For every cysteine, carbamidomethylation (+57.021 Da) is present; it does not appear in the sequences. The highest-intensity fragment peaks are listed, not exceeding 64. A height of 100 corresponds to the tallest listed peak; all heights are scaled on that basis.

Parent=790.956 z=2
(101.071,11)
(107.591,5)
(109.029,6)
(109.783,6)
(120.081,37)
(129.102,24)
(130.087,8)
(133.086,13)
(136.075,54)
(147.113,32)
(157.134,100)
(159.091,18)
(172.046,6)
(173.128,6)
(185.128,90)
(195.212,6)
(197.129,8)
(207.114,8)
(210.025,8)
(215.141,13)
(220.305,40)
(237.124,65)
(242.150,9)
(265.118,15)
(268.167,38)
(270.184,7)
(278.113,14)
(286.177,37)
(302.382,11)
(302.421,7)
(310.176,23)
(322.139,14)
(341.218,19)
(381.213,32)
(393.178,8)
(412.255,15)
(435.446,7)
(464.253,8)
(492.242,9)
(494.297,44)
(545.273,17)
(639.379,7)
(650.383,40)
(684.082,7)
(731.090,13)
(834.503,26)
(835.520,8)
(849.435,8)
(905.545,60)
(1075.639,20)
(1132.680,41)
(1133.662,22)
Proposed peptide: AITYGGLAALGVIAYK, 99%
Mods: none
Elemental formula: C75H121N17O20
Calculated monoisotopic mass: 1579.8974 Da
Share of listed intensity explained: 74%
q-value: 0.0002
Observed mass: 1579.897 Da
Ions assigned: 147.11 = y1; 310.18 = y2; 381.21 = y3; 494.30 = y4; 650.38 = y6; 834.50 = y8; 905.55 = y9; 1075.64 = y11; 1132.68 = y12; 185.13 = b2; 286.18 = b3; 129.10 = y1-18; 130.09 = y1-17; 268.17 = b3-18; 545.27 = b6-18; 157.13 = a2; 197.13 = IT-18 internal; 215.14 = IT internal; 237.12 = TY-28 internal; 242.15 = GLA internal; 265.12 = TY internal; 270.18 = LGV internal; 278.11 = YGG internal; 322.14 = TYG internal; 341.22 = ALGV internal; 136.08 = imm. Y

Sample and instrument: Proteolysis was carried out with trypsin. Note that the instrument was Orbitrap Fusion. Fragments with a clear isotope pattern were recalculated as singly charged ions.